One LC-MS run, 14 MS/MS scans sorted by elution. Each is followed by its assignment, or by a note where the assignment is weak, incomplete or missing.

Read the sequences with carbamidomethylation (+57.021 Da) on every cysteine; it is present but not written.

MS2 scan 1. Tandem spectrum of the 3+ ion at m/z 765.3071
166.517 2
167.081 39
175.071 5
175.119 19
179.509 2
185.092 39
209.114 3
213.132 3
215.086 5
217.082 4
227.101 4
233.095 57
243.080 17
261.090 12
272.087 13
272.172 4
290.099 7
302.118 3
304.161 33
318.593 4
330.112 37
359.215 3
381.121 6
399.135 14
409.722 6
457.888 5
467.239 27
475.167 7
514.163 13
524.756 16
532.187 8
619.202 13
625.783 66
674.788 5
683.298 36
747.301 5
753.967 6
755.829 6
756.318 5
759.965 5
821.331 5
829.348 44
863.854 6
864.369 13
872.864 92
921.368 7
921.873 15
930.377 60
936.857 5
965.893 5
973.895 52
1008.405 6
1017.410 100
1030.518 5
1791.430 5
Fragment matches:
ion	m/z
y(1)	175.119
y(2)	304.161
y(6) 2+	409.722
y(7) 2+	467.239
y(8) 2+	524.756
y(10) 2+	625.783
y(11) 2+	683.298
y(13) 2+	829.348
y(14) 2+	872.864
y(15) 2+	930.377
y(16) 2+	973.895
y(17) 2+	1017.410
b(2)	261.090
y(11)-NH3 2+	674.788
y(12)-H2O 2+	755.829
y(12)-NH3 2+	756.318
y(14)-H2O 2+	863.854
y(15)-H2O 2+	921.368
y(15)-NH3 2+	921.873
y(17)-H2O 2+	1008.405
b(2)-H2O	243.080
b(3)-H2O	330.112
b(6)-H2O	619.202
a(2)	233.095
int SS	175.071
int SE	217.082
int SSD-H2O	272.087
int SSD	290.099
Hits:
1. EMSSDSEYDSDDDRTKEER (prob. 0.99)
Bond coverage: 12 of 18 | Observed mass: 2292.899 Da | Order not shown by the fragments: E1-M2, E7-Y8, S10-D11, R14-E17

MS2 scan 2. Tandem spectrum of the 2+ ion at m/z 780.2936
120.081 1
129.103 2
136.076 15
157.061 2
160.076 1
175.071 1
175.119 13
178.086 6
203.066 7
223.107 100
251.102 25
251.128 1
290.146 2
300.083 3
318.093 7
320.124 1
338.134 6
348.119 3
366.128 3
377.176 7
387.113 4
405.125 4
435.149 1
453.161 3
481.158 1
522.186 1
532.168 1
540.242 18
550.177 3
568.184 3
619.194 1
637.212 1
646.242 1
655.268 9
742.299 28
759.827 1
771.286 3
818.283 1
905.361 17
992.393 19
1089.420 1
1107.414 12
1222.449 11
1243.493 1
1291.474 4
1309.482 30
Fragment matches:
ion	m/z
y(1)	175.119
y(2)	290.146
y(3)	377.176
y(4)	540.242
y(5)	655.268
y(6)	742.299
y(7)	905.361
y(8)	992.393
y(9)	1107.414
y(10)	1222.449
y(11)	1309.482
b(2)	251.102
b(3)	338.134
b(4)	453.161
b(5)	568.184
b(7)	818.283
y(9)-H2O	1089.420
y(11)-H2O	1291.474
y(11)-H2O 2+	646.242
b(3)-H2O	320.124
b(4)-H2O	435.149
b(5)-H2O	550.177
b(6)-H2O	637.212
a(2)	223.107
parent-H2O 2+	771.286
int SD-CO	175.071
int SD	203.066
int SDD-H2O	300.083
int SDD	318.093
int YSD-H2O	348.119
int YSD	366.128
int SDDS	405.125
int YSDD	481.158
imm(Y)	136.076
Hits:
1. SYSDDSYSDYSDR (prob. 0.99)
Bond coverage: 11 of 12 | Observed mass: 1558.573 Da | Order not shown by the fragments: S1-Y2

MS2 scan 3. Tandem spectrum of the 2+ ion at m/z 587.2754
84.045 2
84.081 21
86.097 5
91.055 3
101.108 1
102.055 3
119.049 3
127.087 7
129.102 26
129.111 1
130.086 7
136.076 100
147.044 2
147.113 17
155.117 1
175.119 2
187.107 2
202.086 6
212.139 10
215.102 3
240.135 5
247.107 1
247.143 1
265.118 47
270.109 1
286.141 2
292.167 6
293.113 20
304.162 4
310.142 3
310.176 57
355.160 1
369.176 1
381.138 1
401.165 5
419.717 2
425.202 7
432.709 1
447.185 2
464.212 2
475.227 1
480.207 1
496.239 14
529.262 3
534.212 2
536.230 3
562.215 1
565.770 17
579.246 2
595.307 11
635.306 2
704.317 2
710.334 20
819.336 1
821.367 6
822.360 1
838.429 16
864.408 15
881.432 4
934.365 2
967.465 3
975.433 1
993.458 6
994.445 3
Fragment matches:
ion	m/z
y(1)	147.113
y(2)	310.176
y(3)	425.202
y(4)	496.239
y(5)	595.307
y(6)	710.334
y(7)	838.429
y(7) 2+	419.717
y(8)	967.465
b(3)	464.212
y(1)-H2O	129.102
y(1)-NH3	130.086
y(2)-H2O	292.167
b(3)-NH3	447.185
b(4)-NH3	562.215
int DV-CO	187.107
int DV	215.102
int DVA	286.141
int DVAD	401.165
imm(E-H2O)	84.045
imm(K-NH3)	84.081
imm(K)	101.108
imm(E)	102.055
imm(Y)	136.076
Hits:
1. [+43.0058]-YEKDVADYK (prob. 0.99)
Bond coverage: 8 of 8 | Observed mass: 1172.536 Da | Order not shown by the fragments: none

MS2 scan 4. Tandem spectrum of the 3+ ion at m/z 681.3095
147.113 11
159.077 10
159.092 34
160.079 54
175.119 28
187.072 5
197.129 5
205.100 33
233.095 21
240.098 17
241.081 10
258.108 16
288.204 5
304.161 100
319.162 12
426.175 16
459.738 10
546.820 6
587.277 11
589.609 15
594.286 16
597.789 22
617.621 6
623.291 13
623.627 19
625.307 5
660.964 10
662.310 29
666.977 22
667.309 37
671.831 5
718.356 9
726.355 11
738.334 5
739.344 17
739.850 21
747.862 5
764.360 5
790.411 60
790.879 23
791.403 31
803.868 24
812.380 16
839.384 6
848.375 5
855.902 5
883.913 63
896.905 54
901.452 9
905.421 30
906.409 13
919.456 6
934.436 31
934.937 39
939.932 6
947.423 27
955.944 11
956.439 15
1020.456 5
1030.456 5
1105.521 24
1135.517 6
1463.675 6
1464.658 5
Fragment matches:
ion	m/z
y(1)	175.119
y(2)	304.161
y(7) 2+	459.738
y(9) 2+	597.789
y(10) 2+	662.310
y(11) 2+	726.355
y(12) 2+	790.879
y(14) 2+	883.913
y(14) 3+	589.609
y(15) 2+	934.436
y(15) 3+	623.291
y(15) 3+ isotope	623.627
y(15) 2+ isotope	934.937
Hits:
1. [+43.0058]-MTGEEKEFETIERDER (prob. 0.99)
Bond coverage: 9 of 15 | Observed mass: 2040.907 Da | Order not shown by the fragments: G3-E4, F8-E9, T10-D14

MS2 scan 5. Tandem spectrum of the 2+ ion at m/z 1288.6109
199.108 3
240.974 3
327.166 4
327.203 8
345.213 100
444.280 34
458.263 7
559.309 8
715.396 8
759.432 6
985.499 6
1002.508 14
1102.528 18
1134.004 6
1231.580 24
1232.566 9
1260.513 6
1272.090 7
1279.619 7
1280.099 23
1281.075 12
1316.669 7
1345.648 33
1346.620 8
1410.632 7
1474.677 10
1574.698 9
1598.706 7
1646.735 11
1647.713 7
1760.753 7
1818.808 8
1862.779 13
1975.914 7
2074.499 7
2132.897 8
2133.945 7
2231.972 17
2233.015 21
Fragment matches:
ion	m/z
y(3)	345.213
y(4)	444.280
y(5)	559.309
y(7)	759.432
y(9)	1002.508
y(12)	1345.648
y(13)	1474.677
y(15)	1646.735
y(16)	1760.753
b(4)	458.263
b(7)	715.396
b(11)	1102.528
b(12)	1231.580
b(15)	1574.698
b(20)	2132.897
b(21)	2231.972
y(3)-H2O	327.203
y(9)-NH3	985.499
b(2)-NH3	199.108
parent-H2O 2+	1279.619
parent-NH3 2+	1280.099
Hits:
1. SKLESGLTNGDEPMDQDLSDVPTK (prob. 0.90)
Bond coverage: 11 of 23 | Observed mass: 2575.207 Da | Order not shown by the fragments: S1-E4, S5-L7, G10-D11, P13-D15, Q16-D17, L18-S19, P22-K24

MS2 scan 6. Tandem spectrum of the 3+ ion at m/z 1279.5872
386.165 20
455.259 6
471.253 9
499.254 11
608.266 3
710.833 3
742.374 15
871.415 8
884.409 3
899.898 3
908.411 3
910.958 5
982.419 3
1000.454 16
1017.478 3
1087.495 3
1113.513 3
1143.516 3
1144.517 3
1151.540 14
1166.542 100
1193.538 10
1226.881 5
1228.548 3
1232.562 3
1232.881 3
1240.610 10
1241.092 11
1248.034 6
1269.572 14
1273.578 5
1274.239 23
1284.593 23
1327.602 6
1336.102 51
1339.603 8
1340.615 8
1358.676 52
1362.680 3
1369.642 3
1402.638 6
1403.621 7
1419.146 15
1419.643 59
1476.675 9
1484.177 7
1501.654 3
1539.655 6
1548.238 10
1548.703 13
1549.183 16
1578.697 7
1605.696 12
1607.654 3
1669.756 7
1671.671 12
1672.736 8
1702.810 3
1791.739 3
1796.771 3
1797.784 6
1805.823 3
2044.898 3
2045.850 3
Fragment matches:
ion	m/z
y(4)	608.266
y(6)	884.409
y(9)	1166.542
y(12)	1501.654
y(21) 2+	1284.593
y(24) 2+	1419.146
y(27) 2+	1605.696
y(28) 2+	1669.756
b(4)	386.165
b(5)	499.254
b(7)	742.374
b(8)	871.415
b(9)	1000.454
b(12)	1269.572
b(17) 2+	910.958
b(24) 2+	1336.102
y(26)-NH3 2+	1539.655
b(24)-NH3 2+	1327.602
a(5)	471.253
parent-H2O 3+	1273.578
Hits:
1. AAQDIKDEEPGDLGRPKPECEGYDPNALYCICR (prob. 0.90)
Bond coverage: 12 of 32 | Observed mass: 3835.740 Da | Order not shown by the fragments: A1-D4, P10-D12, L13-K17, P18-E21, G22-D24, P25-A27, L28-Y29, C30-R33

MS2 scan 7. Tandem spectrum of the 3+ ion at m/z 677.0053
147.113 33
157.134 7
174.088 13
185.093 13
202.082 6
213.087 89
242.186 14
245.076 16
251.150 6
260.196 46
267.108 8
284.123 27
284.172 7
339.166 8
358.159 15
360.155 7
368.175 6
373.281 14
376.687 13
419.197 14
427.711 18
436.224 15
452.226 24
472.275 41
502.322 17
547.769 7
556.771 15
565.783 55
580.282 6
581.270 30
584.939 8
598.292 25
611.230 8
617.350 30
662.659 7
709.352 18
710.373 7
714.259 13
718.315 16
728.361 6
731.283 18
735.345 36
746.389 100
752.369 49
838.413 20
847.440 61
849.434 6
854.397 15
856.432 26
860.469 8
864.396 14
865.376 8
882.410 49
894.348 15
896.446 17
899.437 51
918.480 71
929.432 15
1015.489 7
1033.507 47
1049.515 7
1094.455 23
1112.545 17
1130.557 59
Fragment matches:
ion	m/z
y(1)	147.113
y(2)	260.196
y(3)	373.281
y(4)	502.322
y(5)	617.350
y(6)	746.389
y(7)	847.440
y(8)	918.480
y(9)	1033.507
y(10)	1130.557
y(10) 2+	565.783
b(2)	202.082
b(4)	452.226
b(5)	581.270
b(6)	752.369
b(6) 2+	376.687
b(7)	899.437
y(2)-H2O	242.186
y(9)-H2O	1015.489
y(10)-H2O	1112.545
y(10)-H2O 2+	556.771
b(6)-NH3	735.345
b(6)-NH3 2+	368.175
b(7)-NH3	882.410
a(2)	174.088
int PD-CO	185.093
int PD	213.087
int ED	245.076
int IH	251.150
int HE	267.108
int PDA	284.123
int DEL	358.159
int FPD	360.155
Hits:
1. NSIHEK[+43.0058]FPDATEDELLK (prob. 0.75)
2. [+43.0058]-NSIHEKFPDATEDELLK (prob. 0.15)
Same sequence; the site is what is uncertain.
Observed mass: 2027.994 Da

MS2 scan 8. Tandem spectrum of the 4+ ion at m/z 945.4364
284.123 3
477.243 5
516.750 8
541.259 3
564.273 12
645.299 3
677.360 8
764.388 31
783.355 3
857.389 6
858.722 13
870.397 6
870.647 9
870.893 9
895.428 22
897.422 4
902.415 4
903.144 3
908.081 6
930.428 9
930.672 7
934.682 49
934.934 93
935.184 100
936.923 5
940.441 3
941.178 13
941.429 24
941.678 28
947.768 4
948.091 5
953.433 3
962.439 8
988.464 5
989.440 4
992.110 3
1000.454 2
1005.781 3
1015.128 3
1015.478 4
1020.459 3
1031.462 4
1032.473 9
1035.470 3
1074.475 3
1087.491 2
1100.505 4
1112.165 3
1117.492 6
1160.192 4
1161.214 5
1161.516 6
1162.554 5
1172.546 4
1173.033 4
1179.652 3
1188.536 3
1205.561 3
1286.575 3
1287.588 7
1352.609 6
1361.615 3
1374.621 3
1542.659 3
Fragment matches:
ion	m/z
y(5)	477.243
y(6)	564.273
y(7)	677.360
y(8)	764.388
y(9)	895.428
y(10)	1032.473
y(10) 2+	516.750
y(11)	1161.516
y(12) 2+	645.299
y(18) 2+	988.464
y(21) 3+	783.355
y(23) 2+	1287.588
y(23) 3+	858.722
y(27) 3+	1031.462
y(28) 3+	1074.475
y(29) 3+	1117.492
y(30) 3+	1160.192
y(30) 4+	870.397
b(9)	1205.561
b(14) 2+	902.415
b(16) 2+	1015.478
b(24) 3+	1005.781
y(24)-NH3 2+	1352.609
b(2)-NH3	284.123
b(4)-NH3	541.259
b(9)-NH3	1188.536
b(19)-NH3 2+	1172.546
b(25)-H2O 2+	1542.659
parent-NH3 4+	941.178
y(30) 4+ isotope	870.647
y(30) 4+ 2nd isotope	870.893
parent-NH3 4+ isotope	941.429
parent-NH3 4+ 2nd isotope	941.678
Hits:
1. [+43.0058]-KEKEEEELFPESERPEMLSEQEHMSISGSSAR (prob. 0.99)
Bond coverage: 16 of 31 | Observed mass: 3777.716 Da | Order not shown by the fragments: K1-E2, E6-F9, P10-E11, S12-R14, P15-E16, M17-E20, G28-R32

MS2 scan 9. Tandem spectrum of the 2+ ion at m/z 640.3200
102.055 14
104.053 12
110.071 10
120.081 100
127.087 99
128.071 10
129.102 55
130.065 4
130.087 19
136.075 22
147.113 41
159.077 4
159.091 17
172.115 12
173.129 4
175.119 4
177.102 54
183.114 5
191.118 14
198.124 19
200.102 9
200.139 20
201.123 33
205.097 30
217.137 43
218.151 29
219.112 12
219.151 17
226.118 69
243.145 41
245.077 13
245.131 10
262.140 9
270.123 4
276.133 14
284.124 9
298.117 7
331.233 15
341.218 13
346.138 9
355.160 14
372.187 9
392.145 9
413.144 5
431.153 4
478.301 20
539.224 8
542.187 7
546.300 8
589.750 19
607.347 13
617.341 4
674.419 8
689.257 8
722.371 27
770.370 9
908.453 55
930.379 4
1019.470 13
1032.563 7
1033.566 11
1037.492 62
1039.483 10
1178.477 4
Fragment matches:
ion	m/z
y(1)	147.113
y(2)	218.151
y(3)	331.233
y(4)	478.301
y(5)	607.347
y(6)	722.371
y(7)	908.453
y(8)	1037.492
b(2)	243.145
b(3)	372.187
y(1)-H2O	129.102
y(1)-NH3	130.087
y(2)-H2O	200.139
y(2)-NH3	201.123
b(2)-NH3	226.118
b(3)-NH3	355.160
int DE	245.077
int DEF	392.145
int EWD-H2O	413.144
int EWD	431.153
imm(E)	102.055
imm(F)	120.081
imm(W)	159.091
Hits:
1. [+43.0058]-AKEWDEFLAK (prob. 0.99)
Bond coverage: 8 of 9 | Observed mass: 1278.625 Da | Order not shown by the fragments: A1-K2

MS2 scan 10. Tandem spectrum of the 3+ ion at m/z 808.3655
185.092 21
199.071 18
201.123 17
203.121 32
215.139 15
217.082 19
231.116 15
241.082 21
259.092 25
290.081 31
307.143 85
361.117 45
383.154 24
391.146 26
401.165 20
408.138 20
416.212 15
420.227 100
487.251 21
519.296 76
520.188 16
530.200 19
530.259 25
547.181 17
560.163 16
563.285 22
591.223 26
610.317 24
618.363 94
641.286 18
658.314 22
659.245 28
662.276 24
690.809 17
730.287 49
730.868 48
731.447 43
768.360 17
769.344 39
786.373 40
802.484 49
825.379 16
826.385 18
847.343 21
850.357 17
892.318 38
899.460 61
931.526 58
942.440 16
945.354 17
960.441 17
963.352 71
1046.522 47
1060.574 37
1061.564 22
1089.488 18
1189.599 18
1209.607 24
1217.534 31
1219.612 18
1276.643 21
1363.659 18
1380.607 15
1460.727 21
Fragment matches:
ion	m/z
y(2)	307.143
y(3)	420.227
y(4)	519.296
y(5)	618.363
y(6)	731.447
y(7)	802.484
y(8)	931.526
y(9)	1060.574
y(11)	1276.643
y(13)	1460.727
y(13) 2+	730.868
b(2)	231.116
b(3)	391.146
b(4)	520.188
b(5)	591.223
b(8)	892.318
b(9)	963.352
a(2)	203.121
int PS	185.092
int SE-H2O	199.071
int SE	217.082
int EE-H2O	241.082
int EE	259.092
int CE	290.081
int CEA	361.117
int PSSE	401.165
Hits:
1. MVCEAADDAPSSEEEAIVVLCK (prob. 0.99)
Bond coverage: 15 of 21 | Observed mass: 2422.075 Da | Order not shown by the fragments: M1-V2, A6-D8, P10-S11, S12-E13, C21-K22

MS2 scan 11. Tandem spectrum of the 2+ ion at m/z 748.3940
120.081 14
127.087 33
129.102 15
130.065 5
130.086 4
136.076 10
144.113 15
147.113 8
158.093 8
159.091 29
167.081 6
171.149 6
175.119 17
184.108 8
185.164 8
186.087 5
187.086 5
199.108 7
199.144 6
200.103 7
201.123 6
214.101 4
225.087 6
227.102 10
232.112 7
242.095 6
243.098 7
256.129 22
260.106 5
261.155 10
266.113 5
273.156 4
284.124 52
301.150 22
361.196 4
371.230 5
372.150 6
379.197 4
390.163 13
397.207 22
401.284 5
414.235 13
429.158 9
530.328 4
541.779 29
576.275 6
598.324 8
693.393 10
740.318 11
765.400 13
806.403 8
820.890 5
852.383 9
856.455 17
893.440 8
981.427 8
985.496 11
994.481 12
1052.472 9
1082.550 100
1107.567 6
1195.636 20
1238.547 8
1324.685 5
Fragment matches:
ion	m/z
y(1)	175.119
y(3)	401.284
y(4)	530.328
y(5)	693.393
y(6)	856.455
y(7)	985.496
y(8)	1082.550
y(8) 2+	541.779
y(9)	1195.636
y(9) 2+	598.324
y(10)	1324.685
b(2)	301.150
b(3)	414.235
y(1)-NH3	158.093
b(2)-NH3	284.124
b(3)-NH3	397.207
a(1)	144.113
a(2)	273.156
int PE-CO	199.108
int PE	227.102
int PEY	390.163
imm(Y)	136.076
Hits:
1. [+43.0058]-KELPEYYELIR (prob. 0.99)
Bond coverage: 9 of 10 | Observed mass: 1494.773 Da | Order not shown by the fragments: none

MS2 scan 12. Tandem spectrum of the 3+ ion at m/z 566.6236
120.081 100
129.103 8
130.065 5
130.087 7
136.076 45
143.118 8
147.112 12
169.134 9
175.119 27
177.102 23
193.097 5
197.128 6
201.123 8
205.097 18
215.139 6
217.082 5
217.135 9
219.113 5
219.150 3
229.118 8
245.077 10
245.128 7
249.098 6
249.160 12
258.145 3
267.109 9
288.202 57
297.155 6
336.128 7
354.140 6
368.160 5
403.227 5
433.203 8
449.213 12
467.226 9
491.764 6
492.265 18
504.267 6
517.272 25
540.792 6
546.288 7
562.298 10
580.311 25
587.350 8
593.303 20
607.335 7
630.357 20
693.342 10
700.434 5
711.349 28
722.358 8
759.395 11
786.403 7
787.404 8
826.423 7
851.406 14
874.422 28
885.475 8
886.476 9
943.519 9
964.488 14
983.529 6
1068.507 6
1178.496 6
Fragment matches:
ion	m/z
y(1)	175.119
y(2)	288.202
y(3)	403.227
y(4)	517.272
y(5)	630.357
y(6)	759.395
y(7)	874.422
b(2)	267.109
b(3)	354.140
b(4)	467.226
b(5)	580.311
b(6)	711.349
b(9)	1068.507
b(2)-H2O	249.098
b(3)-H2O	336.128
b(4)-H2O	449.213
b(5)-H2O	562.298
b(6)-H2O	693.342
Hits:
1. EHSILMIDEINDIR (prob. 0.99)
Bond coverage: 12 of 13 | Observed mass: 1696.849 Da | Order not shown by the fragments: E1-H2

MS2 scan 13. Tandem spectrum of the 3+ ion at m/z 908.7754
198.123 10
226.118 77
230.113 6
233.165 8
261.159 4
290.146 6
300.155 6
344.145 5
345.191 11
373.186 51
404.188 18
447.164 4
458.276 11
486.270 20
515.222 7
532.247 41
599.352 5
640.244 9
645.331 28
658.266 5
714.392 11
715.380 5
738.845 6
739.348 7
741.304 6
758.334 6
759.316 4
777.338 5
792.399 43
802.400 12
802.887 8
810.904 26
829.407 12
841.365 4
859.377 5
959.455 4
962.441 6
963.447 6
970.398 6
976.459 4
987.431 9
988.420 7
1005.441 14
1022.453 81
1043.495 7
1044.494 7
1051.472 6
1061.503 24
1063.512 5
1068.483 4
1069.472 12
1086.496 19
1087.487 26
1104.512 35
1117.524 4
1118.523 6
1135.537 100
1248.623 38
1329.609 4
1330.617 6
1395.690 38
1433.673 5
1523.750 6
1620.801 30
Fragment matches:
ion	m/z
y(2)	290.146
y(3)	404.188
y(4)	532.247
y(5)	645.331
y(6)	792.399
y(8)	1022.453
y(9)	1135.537
y(10)	1248.623
y(11)	1395.690
y(12)	1523.750
y(13)	1620.801
y(13) 2+	810.904
b(10)	1005.441
b(11)	1104.512
b(13)	1329.609
b(14) 2+	738.845
y(4)-NH3	515.222
y(9)-H2O	1117.524
b(7)-NH3	658.266
b(9)-H2O	859.377
b(10)-H2O	987.431
b(10)-NH3	988.420
b(11)-H2O	1086.496
b(11)-NH3	1087.487
int PQ-CO	198.123
int PQ	226.118
int TQ	230.113
int FI-CO	233.165
int FI	261.159
int LDD	344.145
int PQF	373.186
int PQFI	486.270
int PQFIL	599.352
b(14) 2+ isotope	739.348
b(13) isotope	1330.617
Hits:
1. [+43.0058]-GATGCGKTTQVPQFILDDFIQNDR (prob. 0.95)
Bond coverage: 12 of 23 | Observed mass: 2723.304 Da | Order not shown by the fragments: G1-Q10, D23-R24

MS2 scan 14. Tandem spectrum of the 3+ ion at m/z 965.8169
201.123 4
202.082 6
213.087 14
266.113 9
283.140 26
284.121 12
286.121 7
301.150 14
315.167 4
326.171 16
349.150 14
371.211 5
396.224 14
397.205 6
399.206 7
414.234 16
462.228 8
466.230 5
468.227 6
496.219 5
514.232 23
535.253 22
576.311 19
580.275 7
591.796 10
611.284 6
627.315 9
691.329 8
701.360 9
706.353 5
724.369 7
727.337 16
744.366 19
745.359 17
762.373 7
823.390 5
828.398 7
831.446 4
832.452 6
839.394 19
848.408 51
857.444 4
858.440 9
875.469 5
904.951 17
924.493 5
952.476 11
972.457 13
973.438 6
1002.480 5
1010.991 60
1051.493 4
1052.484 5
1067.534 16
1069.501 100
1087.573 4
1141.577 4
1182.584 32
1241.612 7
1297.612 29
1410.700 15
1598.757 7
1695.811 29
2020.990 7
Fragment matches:
ion	m/z
y(5)	576.311
y(7)	828.398
y(9)	972.457
y(10)	1069.501
y(10) 2+	535.253
y(11)	1182.584
y(11) 2+	591.796
y(12)	1297.612
y(13)	1410.700
y(15)	1598.757
y(16)	1695.811
y(16) 2+	848.408
y(17) 2+	904.951
y(19)	2020.990
y(19) 2+	1010.991
y(20) 2+	1067.534
y(23) 2+	1241.612
b(2)	301.150
b(3)	414.234
b(6)	762.373
b(7)	875.469
y(10)-H2O	1051.493
y(10)-NH3	1052.484
y(19)-NH3 2+	1002.480
b(2)-H2O	283.140
b(2)-NH3	284.121
b(3)-H2O	396.224
b(3)-NH3	397.205
b(6)-H2O	744.366
b(6)-NH3	745.359
b(7)-NH3	858.440
int LS	201.123
int SN	202.082
int PD	213.087
int PGM	286.121
int LSN	315.167
int LPD	326.171
int SNF	349.150
int LPGM	399.206
int PGMID	514.232
int PDLPGM	611.284
int PGMIDL	627.315
Hits:
1. [+43.0058]-EKLSNFLPDLPGMIDLPGSHDNSSLR (prob. 0.99)
Bond coverage: 14 of 25 | Observed mass: 2894.429 Da | Order not shown by the fragments: E1-K2, S4-F6, P8-D9, G12-M13, G18-S19, H20-D21, N22-R26

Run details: Species of origin: Homo sapiens. Experimental condition: strain: LoVo. For digestion, trypsin was used. Fragmentation: HCD.